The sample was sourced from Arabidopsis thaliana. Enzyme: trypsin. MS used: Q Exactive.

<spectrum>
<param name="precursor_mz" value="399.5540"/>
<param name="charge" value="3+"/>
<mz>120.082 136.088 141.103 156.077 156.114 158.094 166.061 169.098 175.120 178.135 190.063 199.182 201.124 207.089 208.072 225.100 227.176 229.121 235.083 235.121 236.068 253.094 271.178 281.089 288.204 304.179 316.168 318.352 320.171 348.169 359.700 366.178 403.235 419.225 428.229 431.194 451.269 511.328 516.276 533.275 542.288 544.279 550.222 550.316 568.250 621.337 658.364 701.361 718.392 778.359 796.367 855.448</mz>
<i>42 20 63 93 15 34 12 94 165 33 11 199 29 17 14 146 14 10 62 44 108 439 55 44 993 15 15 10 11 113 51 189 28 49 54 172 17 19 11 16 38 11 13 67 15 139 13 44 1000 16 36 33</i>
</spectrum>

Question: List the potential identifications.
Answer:
  LLDHPAFDLR (99%)

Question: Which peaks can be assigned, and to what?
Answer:
120.082,F immonium
141.103,internal-PA-CO
158.094,y1-NH3
169.098,internal-PA
175.120,y1
199.182,a2
201.124,internal-LD-CO
225.100,internal-DH-CO
227.176,b2
229.121,internal-LD
235.121,internal-HP
253.094,internal-DH
271.178,y2-NH3
288.204,y2
316.168,internal-PAF
359.700,y6++
366.178,internal-LDH
403.235,y3
419.225,y7-H2O++
428.229,y7++
431.194,internal-PAFD
533.275,y4-NH3
542.288,y9++
544.279,internal-PAFDL
621.337,y5
701.361,y6-NH3
718.392,y6
855.448,y7

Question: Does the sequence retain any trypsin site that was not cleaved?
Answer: No, none.

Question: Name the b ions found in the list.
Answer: b2.

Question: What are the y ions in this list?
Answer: y1, y2, y3, y5, y6, y7 and y9.